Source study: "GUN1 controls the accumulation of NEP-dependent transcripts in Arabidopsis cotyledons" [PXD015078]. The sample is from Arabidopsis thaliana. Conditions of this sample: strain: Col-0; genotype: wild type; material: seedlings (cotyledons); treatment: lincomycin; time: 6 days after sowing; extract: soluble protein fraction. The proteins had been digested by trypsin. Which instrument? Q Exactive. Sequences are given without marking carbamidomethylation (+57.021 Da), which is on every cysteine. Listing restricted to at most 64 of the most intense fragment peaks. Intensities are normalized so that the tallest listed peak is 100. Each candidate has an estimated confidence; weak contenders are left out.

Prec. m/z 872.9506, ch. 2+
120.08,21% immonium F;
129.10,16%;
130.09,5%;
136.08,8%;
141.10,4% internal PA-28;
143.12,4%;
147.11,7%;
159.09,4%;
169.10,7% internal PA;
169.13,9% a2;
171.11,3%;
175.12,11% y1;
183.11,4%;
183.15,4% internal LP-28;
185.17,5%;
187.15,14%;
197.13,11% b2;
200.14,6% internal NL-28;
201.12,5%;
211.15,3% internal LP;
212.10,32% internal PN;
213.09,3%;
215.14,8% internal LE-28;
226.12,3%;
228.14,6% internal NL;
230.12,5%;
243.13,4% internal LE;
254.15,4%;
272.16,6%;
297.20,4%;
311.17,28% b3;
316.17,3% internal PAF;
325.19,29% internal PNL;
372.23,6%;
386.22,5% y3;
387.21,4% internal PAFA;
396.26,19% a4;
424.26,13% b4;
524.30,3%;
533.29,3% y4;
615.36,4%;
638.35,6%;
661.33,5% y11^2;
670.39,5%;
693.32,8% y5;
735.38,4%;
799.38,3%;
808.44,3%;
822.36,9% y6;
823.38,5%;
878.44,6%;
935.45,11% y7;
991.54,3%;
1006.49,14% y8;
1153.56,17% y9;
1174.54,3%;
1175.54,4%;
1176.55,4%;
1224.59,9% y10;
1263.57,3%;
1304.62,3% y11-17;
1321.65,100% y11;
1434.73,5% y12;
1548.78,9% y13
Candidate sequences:
* VPNLPAFALECFPNR - very strong, 99%
PTMs: only the fixed ones
Precursor mass error: +5.7 ppm
Intensity explained: 72%
Cleavages seen: 12 of 14
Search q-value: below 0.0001
Observed mass: 1743.887 Da
Stretches of unproven order: V1-P2, P13-N14